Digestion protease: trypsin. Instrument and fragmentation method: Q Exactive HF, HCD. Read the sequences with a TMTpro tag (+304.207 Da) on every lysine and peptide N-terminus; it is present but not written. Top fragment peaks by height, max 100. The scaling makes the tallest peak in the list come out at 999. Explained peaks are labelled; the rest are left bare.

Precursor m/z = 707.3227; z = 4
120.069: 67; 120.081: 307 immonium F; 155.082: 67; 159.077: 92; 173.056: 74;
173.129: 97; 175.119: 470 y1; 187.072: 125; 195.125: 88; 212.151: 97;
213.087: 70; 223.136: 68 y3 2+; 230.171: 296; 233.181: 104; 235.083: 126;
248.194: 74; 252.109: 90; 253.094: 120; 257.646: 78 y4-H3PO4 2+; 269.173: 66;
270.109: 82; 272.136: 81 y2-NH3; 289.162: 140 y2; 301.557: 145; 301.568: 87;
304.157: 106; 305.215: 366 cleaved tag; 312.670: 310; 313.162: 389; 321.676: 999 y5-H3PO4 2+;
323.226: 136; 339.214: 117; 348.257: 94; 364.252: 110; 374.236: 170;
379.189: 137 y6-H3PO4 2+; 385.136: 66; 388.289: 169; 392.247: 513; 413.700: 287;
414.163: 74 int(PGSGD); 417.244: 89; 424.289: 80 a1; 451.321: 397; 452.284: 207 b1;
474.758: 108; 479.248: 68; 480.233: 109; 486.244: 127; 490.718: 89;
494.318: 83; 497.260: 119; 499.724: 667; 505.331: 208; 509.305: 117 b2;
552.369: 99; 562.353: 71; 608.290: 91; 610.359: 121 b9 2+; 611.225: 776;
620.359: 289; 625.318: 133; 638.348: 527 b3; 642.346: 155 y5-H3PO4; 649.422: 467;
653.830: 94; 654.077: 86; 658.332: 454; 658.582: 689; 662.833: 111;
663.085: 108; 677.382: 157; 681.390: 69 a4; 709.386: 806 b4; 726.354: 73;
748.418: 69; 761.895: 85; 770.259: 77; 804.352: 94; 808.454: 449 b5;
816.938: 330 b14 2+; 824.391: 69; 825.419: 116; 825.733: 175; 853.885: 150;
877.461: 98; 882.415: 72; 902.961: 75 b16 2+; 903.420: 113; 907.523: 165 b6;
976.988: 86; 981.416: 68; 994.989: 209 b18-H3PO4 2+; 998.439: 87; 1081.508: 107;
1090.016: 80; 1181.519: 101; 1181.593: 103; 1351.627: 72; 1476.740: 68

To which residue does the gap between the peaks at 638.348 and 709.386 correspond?
Gap of 71.038 observed, consistent with residue mass 71.037 for alanine (A).

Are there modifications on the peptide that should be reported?
Yes, the following: phosphorylation on S17 and phosphorylation on S20.

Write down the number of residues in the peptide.
Number of residues: 23.

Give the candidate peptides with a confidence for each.
FGEAVVVGRPGSGDGDS[+79.9663]DQS[+79.9663]RNR
Estimated confidence: confident